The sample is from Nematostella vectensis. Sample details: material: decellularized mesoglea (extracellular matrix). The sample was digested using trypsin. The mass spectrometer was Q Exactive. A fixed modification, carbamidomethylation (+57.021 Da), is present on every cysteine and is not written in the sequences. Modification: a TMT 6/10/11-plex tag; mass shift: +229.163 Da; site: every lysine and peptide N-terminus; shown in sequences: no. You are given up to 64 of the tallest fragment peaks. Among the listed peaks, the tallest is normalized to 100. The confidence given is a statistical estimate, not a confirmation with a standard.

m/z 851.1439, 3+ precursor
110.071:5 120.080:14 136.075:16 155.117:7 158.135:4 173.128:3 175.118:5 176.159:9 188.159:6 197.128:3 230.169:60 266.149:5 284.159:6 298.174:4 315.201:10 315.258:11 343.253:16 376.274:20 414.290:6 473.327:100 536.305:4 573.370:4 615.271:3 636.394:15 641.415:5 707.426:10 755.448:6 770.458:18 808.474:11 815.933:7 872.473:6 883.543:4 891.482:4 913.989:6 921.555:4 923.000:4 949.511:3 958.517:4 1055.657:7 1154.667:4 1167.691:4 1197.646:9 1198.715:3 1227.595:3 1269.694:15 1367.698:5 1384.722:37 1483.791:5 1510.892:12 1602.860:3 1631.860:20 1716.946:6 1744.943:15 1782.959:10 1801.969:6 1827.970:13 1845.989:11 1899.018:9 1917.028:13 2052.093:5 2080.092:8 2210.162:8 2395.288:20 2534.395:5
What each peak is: 376.27 y1 +K, 473.33 y2 +P, 636.39 y3 +Y, 707.43 y4 +A, 808.47 y5 +T, 921.56 y6 +L, 1167.69 y8 +VF, 891.48 y13++, 343.25 b1 +I, 414.29 b2 +A, 641.42 b4 +NL, 770.46 b5 +E, 883.54 b6 +L, 1154.67 b8 +RD, 1269.69 b9 +D, 1384.72 b10 +D, 1483.79 b11 +V, 815.93 b12++ +F, 872.47 b13++ +L, 923.00 b14++ +T, 958.52 b15++ +A, 1367.70 b10-NH3, 1827.97 b14-NH3, 913.99 b14-H2O++, 949.51 b15-H2O++, 315.26 a1, 120.08 imm(F), 136.08 imm(Y), 230.17 whole tag
Best candidate: IANLELRDDDVFLTAYPK
Confidence: 99%
Modifications: only the fixed ones | Molecular formula: C111[13C]8H189N25[15N]2O34 | Calculated mass: 2550.4099 Da | Precursor error: -0.0 ppm | Intensity explained: 62% | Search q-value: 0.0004 | Measured neutral mass: 2550.410 Da | Residues whose order the peaks leave open: N3-L4, R7-D8